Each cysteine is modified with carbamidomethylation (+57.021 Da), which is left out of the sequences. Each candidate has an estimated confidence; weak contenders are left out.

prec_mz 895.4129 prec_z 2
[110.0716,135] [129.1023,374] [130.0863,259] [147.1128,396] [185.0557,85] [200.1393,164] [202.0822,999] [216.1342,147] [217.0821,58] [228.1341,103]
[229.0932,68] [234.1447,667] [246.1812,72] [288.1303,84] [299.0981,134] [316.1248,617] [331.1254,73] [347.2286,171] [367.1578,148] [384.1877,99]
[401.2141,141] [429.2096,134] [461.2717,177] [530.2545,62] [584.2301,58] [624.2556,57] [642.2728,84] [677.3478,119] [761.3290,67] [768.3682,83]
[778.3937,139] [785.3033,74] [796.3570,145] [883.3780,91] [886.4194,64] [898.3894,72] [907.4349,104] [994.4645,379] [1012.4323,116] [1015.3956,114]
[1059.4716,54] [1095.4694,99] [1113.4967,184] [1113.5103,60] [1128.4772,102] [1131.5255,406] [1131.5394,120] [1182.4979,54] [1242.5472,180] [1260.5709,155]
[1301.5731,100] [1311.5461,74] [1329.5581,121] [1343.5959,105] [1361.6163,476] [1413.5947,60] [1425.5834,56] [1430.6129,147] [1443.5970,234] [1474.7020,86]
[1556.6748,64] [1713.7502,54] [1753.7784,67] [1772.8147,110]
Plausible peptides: {"SNNITEHSETSENLSK": 0.99}
Mods: none | Molecular formula: C71H116N22O32 | Share of listed intensity explained: 80% | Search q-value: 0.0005 | Observed mass: 1788.811 Da
Annotated peaks: 110.07 = immonium H, 129.10 = y1-H2O, 130.09 = y1-NH3, 147.11 = y1, 185.06 = b2-NH3, 200.14 = int(NI-CO), 202.08 = b2, 216.13 = y2-H2O, 217.08 = int(SE), 228.13 = int(NI), 229.09 = int(NN), 234.14 = y2, 288.13 = a3, 299.10 = b3-NH3, 316.12 = b3, 331.13 = int(SEN), 347.23 = y3, 401.21 = a4, 429.21 = b4, 461.27 = y4, 530.25 = b5, 642.27 = b6-NH3, 677.35 = y6, 768.37 = a7, 778.39 = y7, 796.36 = b7, 907.43 = y8, 994.46 = y9, 1012.43 = b9, 1095.47 = b10-H2O, 1113.51 = y10-H2O, 1131.53 = y10, 1182.50 = b11-H2O, 1260.57 = y11, 1311.55 = b12-H2O, 1329.56 = b12, 1343.60 = y12-H2O, 1361.62 = y12, 1425.58 = b13-H2O, 1443.60 = b13, 1474.70 = y13, 1556.67 = b14

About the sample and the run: Species in the dataset: Spodoptera frugiperda and Trichoplusia ni. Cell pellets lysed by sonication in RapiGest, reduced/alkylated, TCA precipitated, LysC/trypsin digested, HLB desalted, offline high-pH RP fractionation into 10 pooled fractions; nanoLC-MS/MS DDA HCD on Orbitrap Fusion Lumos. Conditions of this sample: strain: Sf21; material: cells; extract: tryptic peptides, high pH reversed-phase prefractionated; method: MaxQuant Andromeda peak list, HCD FTMS. Protease: trypsin. Fragment m/z values are singly charged equivalents where a charge could be assigned, and as recorded otherwise.